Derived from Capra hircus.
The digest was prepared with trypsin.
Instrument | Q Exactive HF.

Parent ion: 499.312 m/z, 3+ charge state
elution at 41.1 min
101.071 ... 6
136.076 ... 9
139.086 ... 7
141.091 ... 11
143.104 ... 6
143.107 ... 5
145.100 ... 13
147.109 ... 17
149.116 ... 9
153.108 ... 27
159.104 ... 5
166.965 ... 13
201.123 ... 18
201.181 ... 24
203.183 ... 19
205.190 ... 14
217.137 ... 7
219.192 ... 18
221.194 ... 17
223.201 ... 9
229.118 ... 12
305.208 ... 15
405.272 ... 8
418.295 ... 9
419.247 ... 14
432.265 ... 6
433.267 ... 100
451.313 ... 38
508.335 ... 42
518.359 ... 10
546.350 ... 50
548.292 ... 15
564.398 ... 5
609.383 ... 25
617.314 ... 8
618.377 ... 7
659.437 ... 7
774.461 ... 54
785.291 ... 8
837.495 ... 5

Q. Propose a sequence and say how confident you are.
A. [iTRAQ8plex]-QLIDITGK[iTRAQ8plex] - 99%

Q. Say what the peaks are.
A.
m/z 451.313: y1 +K[iTRAQ8plex]
m/z 508.335: y2 +G
m/z 609.383: y3 +T
m/z 837.495: y5 +DI
m/z 419.247: y5(2+)
m/z 433.267: b1 +[iTRAQ8plex]-Q
m/z 546.350: b2 +L
m/z 659.437: b3 +I
m/z 774.461: b4 +D
m/z 405.272: a1
m/z 518.359: a2
m/z 201.123: internal-ID-CO
m/z 229.118: internal-ID
m/z 101.071: immonium Q
m/z 305.208: intact tag

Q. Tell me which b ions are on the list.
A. b1, b2, b3 and b4.

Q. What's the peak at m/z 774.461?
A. m/z 774.461 represents b4, namely the first 4 residues (QLID), charge 1+.

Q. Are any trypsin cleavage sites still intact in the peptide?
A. It has none.

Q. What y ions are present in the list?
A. y1, y2, y3 and y5.